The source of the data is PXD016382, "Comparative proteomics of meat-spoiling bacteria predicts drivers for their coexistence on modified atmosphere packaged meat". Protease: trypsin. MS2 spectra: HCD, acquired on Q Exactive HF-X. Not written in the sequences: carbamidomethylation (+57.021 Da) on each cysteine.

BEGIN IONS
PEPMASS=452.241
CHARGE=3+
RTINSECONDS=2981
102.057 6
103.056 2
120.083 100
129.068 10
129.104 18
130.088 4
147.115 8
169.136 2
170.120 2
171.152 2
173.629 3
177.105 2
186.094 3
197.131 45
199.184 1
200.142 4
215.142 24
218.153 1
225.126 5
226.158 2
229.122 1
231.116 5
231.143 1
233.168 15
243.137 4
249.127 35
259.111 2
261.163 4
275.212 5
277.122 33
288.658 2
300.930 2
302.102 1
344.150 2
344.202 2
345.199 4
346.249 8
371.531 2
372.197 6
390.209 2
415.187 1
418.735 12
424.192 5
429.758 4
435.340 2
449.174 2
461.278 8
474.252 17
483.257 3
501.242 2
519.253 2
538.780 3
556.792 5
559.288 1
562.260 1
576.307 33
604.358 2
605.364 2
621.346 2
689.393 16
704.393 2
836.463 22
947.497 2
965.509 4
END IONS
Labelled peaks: 147.115 y1 | 275.212 y2 | 346.249 y3 | 173.629 y3²⁺ | 461.278 y4 | 231.143 y4²⁺ | 576.307 y5 | 288.658 y5²⁺ | 689.393 y6 | 345.199 y6²⁺ | 836.463 y7 | 418.735 y7²⁺ | 965.509 y8 | 483.257 y8²⁺ | 556.792 y9²⁺ | 371.531 y9³⁺ | 243.137 b2 | 390.209 b3 | 519.253 b4 | 129.104 y1-H2O | 130.088 y1-NH3 | 947.497 y8-H2O | 474.252 y8-H2O²⁺ | 225.126 b2-H2O | 372.197 b3-H2O | 501.242 b4-H2O | 102.057 a1 | 215.142 a2 | 200.142 internal AK | 229.122 internal ID | 233.168 internal IF-CO | 249.127 internal FE-CO | 259.111 internal FE-H2O | 261.163 internal IF | 277.122 internal FE | 302.102 internal DDA | 344.150 internal IDD | 415.187 internal IDDA | 424.192 internal FEF | 120.083 imm F
Putative peptide: EIFEFIDDAKK
Reliability: 99%
Modified residues: none | Molecular formula: C63H95N13O20 | Residues whose order the peaks leave open: E1-I2